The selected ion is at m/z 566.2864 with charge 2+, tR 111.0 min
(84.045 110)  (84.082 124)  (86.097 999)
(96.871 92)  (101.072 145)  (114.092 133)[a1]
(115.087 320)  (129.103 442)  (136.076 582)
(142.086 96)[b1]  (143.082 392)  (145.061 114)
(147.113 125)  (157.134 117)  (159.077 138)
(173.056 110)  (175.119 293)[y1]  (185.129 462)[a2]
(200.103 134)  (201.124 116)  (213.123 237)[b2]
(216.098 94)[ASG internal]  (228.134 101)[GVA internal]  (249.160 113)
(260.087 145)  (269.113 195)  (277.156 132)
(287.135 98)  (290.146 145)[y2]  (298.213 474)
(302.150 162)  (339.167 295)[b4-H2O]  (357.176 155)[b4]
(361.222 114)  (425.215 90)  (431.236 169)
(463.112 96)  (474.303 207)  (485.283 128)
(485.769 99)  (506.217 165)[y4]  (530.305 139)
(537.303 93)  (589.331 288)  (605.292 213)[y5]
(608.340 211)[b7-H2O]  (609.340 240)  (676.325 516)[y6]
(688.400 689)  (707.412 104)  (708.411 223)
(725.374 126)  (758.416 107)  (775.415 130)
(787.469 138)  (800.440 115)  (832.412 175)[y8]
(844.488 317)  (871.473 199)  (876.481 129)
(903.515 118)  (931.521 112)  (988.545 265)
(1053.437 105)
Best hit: [Acetyl]-VASGVAVTDDR
Confidence: confident
PTMs: acetylation on the N-terminus; Monoisotopic mass: 1130.5568 Da; Precursor error: +1.3 ppm; Intensity explained: 25%; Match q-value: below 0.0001; Precursor neutral mass: 1130.558 Da; Order not shown by the fragments: T8-D9

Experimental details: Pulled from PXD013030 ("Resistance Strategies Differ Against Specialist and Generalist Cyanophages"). The sample: organism: Synechococcus; treatment: cyanophage infection. Enzyme: trypsin. Spectra were acquired by HCD fragmentation; the instrument was Q Exactive.